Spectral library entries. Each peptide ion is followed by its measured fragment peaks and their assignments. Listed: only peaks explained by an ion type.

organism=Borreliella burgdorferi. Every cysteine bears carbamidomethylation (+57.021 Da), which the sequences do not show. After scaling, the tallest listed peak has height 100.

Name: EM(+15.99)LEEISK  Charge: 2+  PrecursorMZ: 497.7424
84.045; I=7 immonium E-H2O | 84.081; I=12 immonium K-NH3 | 86.097; I=33 immonium L/I | 101.108; I=2 immonium K | 102.055; I=12 a1 | 129.103; I=22 y1-H2O | 130.087; I=12 y1-NH3 | 147.113; I=24 y1 | 173.129; I=4 internal IS-CO | 201.124; I=4 internal IS
213.087; I=15 b2-CH4SO | 215.139; I=9 internal LE-CO | 216.135; I=12 y2-H2O | 217.119; I=2 y2-NH3 | 231.098; I=1 internal EE-CO | 233.132; I=3 internal M(+15.99)L-CO | 234.145; I=65 y2 | 241.082; I=3 internal EE-H2O | 243.134; I=22 internal LE | 259.075; I=77 b2-H2O
259.093; I=14 internal EE | 261.128; I=1 internal M(+15.99)L | 277.086; I=12 b2 | 312.156; I=3 internal EIS-H2O | 326.172; I=4 b3-CH4SO | 329.219; I=2 y3-H2O | 330.167; I=2 internal EIS | 347.230; I=25 y3 | 354.167; I=4 internal LEE-H2O | 359.704; I=1 y6++
372.158; I=11 b3-H2O | 372.178; I=30 internal LEE | 390.170; I=3 b3 | 401.222; I=10 y7-CH4SO++ | 433.221; I=3 y7++ | 455.215; I=2 b4-CH4SO | 458.262; I=14 y4-H2O | 459.209; I=3 internal EEIS | 465.744; I=4 prec-CH4SO++ | 476.272; I=35 y4
485.262; I=5 internal LEEI | 501.202; I=8 b4-H2O | 519.213; I=3 b4 | 584.257; I=1 b5-CH4SO | 587.305; I=17 y5-H2O | 605.315; I=56 y5 | 630.244; I=2 b5-H2O | 648.256; I=2 b5 | 697.343; I=1 b6-CH4SO | 700.388; I=8 y6-H2O
718.399; I=100 y6 | 801.436; I=2 y7-CH4SO | 865.435; I=3 y7
Probability correct: 0.99

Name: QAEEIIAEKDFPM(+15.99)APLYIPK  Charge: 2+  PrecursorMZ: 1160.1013
129.102; I=10 y1-H2O | 147.113; I=11 y1 | 172.108; I=4 a2 | 183.149; I=8 internal PL-CO | 200.103; I=11 b2 | 211.144; I=14 internal PL | 226.155; I=15 y2-H2O | 241.082; I=8 internal EE-H2O | 244.166; I=100 y2 | 245.096; I=5 internal PM(+15.99)
259.093; I=11 internal EE | 311.135; I=4 b3-H2O | 312.119; I=9 b3-NH3 | 316.133; I=9 internal PM(+15.99)A | 329.146; I=16 b3 | 330.130; I=7 internal AEE | 357.251; I=17 y3 | 372.178; I=5 internal EEI | 374.208; I=22 internal PLY | 440.179; I=17 b4-H2O
441.163; I=24 b4-NH3 | 443.215; I=10 internal AEEI | 458.189; I=38 b4 | 487.293; I=8 internal PLYI | 520.315; I=7 y4 | 543.279; I=14 a5 | 553.264; I=14 b5-H2O | 554.248; I=21 b5-NH3 | 571.274; I=39 b5 | 656.362; I=4 a6
666.348; I=9 b6-H2O | 667.334; I=12 b6-NH3 | 684.358; I=15 b6 | 689.335; I=8 internal PM(+15.99)APLY | 730.452; I=21 y6 | 737.385; I=5 b7-H2O | 738.371; I=5 b7-NH3 | 755.395; I=8 b7 | 795.381; I=5 b14++ | 801.490; I=4 y7
866.427; I=6 b8-H2O | 884.439; I=10 b8 | 900.452; I=4 b16++ | 981.580; I=13 y9-CH4SO | 1045.579; I=27 y9 | 1109.549; I=7 b10-H2O | 1110.540; I=12 b10-NH3 | 1127.562; I=16 b10 | 1128.105; I=23 prec-CH4SO++ | 1151.097; I=8 prec-H2O++
1151.595; I=28 prec-NH3++ | 1243.675; I=9 y11-CH4SO | 1246.633; I=6 a11 | 1256.620; I=7 b11-H2O | 1274.629; I=35 b11 | 1307.672; I=16 y11 | 1371.767; I=9 y12-CH4SO | 1435.768; I=17 y12 | 1500.810; I=9 y13-CH4SO | 1525.755; I=6 b14-CH4SO
1564.811; I=12 y13 | 1571.846; I=17 y14-CH4SO | 1589.755; I=13 b14 | 1635.846; I=22 y14 | 1684.929; I=11 y15-CH4SO | 1748.932; I=13 y15
Probability correct: 0.99